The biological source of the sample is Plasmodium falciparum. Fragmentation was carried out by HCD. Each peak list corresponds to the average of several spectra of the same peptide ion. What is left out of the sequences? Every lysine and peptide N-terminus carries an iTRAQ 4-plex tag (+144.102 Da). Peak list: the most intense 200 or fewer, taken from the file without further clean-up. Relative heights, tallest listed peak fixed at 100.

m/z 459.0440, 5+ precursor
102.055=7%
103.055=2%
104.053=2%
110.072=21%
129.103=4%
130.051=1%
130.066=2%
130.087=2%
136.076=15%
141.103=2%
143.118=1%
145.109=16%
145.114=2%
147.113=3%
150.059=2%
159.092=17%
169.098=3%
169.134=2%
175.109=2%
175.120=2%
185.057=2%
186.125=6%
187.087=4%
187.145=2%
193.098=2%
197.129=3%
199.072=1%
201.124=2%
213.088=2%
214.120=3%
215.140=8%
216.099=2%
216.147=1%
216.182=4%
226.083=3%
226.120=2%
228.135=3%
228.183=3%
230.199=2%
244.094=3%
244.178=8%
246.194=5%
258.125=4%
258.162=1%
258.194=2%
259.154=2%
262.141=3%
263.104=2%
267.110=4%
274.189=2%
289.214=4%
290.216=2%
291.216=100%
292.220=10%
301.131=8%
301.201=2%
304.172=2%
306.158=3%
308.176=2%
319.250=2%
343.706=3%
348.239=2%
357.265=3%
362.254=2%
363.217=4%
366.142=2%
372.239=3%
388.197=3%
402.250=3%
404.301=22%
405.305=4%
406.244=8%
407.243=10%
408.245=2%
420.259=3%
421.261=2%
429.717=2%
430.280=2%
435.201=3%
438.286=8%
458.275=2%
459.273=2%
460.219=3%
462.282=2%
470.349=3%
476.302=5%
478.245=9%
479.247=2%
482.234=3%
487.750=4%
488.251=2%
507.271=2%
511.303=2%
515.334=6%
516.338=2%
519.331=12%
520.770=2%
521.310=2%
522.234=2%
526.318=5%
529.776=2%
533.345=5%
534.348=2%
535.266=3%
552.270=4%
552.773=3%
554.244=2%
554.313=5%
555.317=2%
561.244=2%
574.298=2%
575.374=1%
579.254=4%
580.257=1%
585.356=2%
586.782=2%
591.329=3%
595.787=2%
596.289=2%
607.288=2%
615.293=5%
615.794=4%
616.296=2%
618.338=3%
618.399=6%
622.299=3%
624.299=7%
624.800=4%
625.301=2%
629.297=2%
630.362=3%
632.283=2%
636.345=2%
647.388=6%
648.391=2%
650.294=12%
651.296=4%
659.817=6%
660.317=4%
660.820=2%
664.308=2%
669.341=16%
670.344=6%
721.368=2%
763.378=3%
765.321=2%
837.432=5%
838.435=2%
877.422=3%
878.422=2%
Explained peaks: 291.216: y1 +K; 404.301: y2 +I; 533.345: y3 +E; 647.388: y4 +N; 244.178: b1 +V; 407.243: b2 +Y; 554.313: b3 +F; 669.341: b4 +D; 837.432: b6 +PA; 487.750: b7^2+ +H; 552.270: b8^2+ +E; 595.787: b9^2+ +S; 624.299: b10^2+ +G; 659.817: b11^2+ +A; 274.189: y1-NH3; 515.334: y3-H2O; 630.362: y4-NH3; 586.782: b9-H2O^2+; 615.293: b10-H2O^2+; 216.182: a1; 526.318: a3; 141.103: int. PA-CO; 169.098: int. PA; 186.125: int. NV-CO; 213.088: int. DP; 214.120: int. NV; 216.099: int. SGA; 226.083: int. NE-H2O; 228.135: int. IN; 244.094: int. NE; 263.104: int. FD; 267.110: int. HE; 306.158: int. PAH; 435.201: int. PAHE; 522.234: int. PAHES; 579.254: int. PAHESG; 102.055: imm. E; 110.072: imm. H; 136.076: imm. Y; 145.109: cleaved tag; 292.220: y1 isotope; 405.305: y2 isotope; 408.245: b2 isotope; 488.251: b7^2+ isotope; 516.338: y3-H2O isotope; 534.348: y3 isotope; 552.773: b8^2+ isotope; 555.317: b3 isotope; 580.257: int. PAHESG isotope; 596.289: b9^2+ isotope; 615.794: b10-H2O^2+ isotope; 616.296: b10-H2O^2+ 2nd isotope; 624.800: b10^2+ isotope; 625.301: b10^2+ 2nd isotope; 648.391: y4 isotope; 660.317: b11^2+ isotope; 660.820: b11^2+ 2nd isotope; 670.344: b4 isotope; 838.435: b6 isotope
Candidate sequences:
* VYFDPAHESGAINVNEIK [almost certain, 99%]
Mods: only the fixed ones
Formula: C98[13C]6H159N25[15N]2O31
Share of listed intensity explained: 58%
Backbone bonds with an ion: 14 of 17
Protein: Endoplasmic reticulum-resident calcium binding protein (ERC, Q8IIR7)
Taxon: Plasmodium falciparum
Order not shown by the fragments: P5-A6, I12-V14